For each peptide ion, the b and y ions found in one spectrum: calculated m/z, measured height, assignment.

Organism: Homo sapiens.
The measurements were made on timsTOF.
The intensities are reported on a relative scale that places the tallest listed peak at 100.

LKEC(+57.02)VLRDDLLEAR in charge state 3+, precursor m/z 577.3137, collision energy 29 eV
246.156   13% [y2]
375.199   21% [y3]
488.283   27% [y4]
494.265   28% [y8++]
507.774   21% [b8++]
550.807   39% [y9++]
600.341   30% [y10++]
601.367   20% [y5]
621.829   19% [b10++]
630.328   8% [b5]
678.371   21% [b11++]
680.356   42% [y11++]
742.893   19% [b12++]
744.877   100% [y12++]
808.925   20% [y13++]
831.421   19% [y7]

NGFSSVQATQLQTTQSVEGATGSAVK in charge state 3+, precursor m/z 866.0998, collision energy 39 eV
319.140   50% [b3]
461.272   50% [y5]
562.320   54% [y6]
592.273   64% [b6]
633.357   40% [y7]
668.341   81% [y14++]
690.378   65% [y8]
791.368   26% [b8]
819.421   100% [y9]
892.416   29% [b9]
903.466   58% [y18++]
918.489   37% [y10]
1005.521   50% [y11]
1052.548   48% [y21++]
1133.580   62% [y12]
1335.675   42% [y14]
1463.734   40% [y15]

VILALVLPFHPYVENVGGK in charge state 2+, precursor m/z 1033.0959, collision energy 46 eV
204.134   29% [y2]
261.156   9% [y3]
326.244   21% [b3]
360.224   30% [y4]
397.281   27% [b4]
474.267   47% [y5]
510.365   55% [b5]
603.310   25% [y6]
609.433   100% [b6]
722.517   38% [b7]
962.494   15% [y9]
1099.553   11% [y10]
1103.698   18% [b10]
1246.621   16% [y11]
1343.674   14% [y12]
1363.814   15% [b12]
1456.758   19% [y13]
1555.827   14% [y14]

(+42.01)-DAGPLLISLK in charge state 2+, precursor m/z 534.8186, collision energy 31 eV
229.082   14% [b2]
260.197   100% [y2]
286.103   36% [b3]
347.229   28% [y3]
383.156   53% [b4]
460.313   35% [y4]
496.240   67% [b5]
573.397   89% [y5]
609.324   37% [b6]
686.481   27% [y6]
783.534   70% [y7]
840.555   92% [y8]
911.592   13% [y9]

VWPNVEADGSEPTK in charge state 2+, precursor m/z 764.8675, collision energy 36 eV
286.155   60% [b2]
345.213   18% [y3]
474.256   43% [y4]
561.288   57% [y5]
596.319   45% [b5]
618.309   53% [y6]
725.362   40% [b6]
733.336   55% [y7]
804.373   60% [y8]
933.416   66% [y9]
1032.484   95% [y10]
1146.527   23% [y11]
1243.580   100% [y12]

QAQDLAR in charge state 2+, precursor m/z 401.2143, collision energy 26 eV
246.156   27% [y2]
328.162   69% [b3]
359.240   26% [y3]
443.188   73% [b4]
474.267   64% [y4]
602.326   90% [y5]
673.363   100% [y6]

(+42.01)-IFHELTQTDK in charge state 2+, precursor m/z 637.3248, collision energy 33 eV
592.294   56% [y5]
705.378   63% [y6]
834.420   53% [y7]
911.462   100% [b7]
971.479   52% [y8]
1118.548   32% [y9]

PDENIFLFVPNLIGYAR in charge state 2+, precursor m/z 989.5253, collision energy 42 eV
246.156   60% [y2]
342.130   41% [b3]
456.173   40% [b4]
466.241   42% [y4]
569.257   65% [b5]
579.325   100% [y5]
716.325   71% [b6]
829.409   50% [b7]
903.505   74% [y8]
976.477   31% [b8]
1002.573   45% [y9]
1075.546   23% [b9]
1149.641   42% [y10]
1262.726   26% [y11]
1409.794   61% [y12]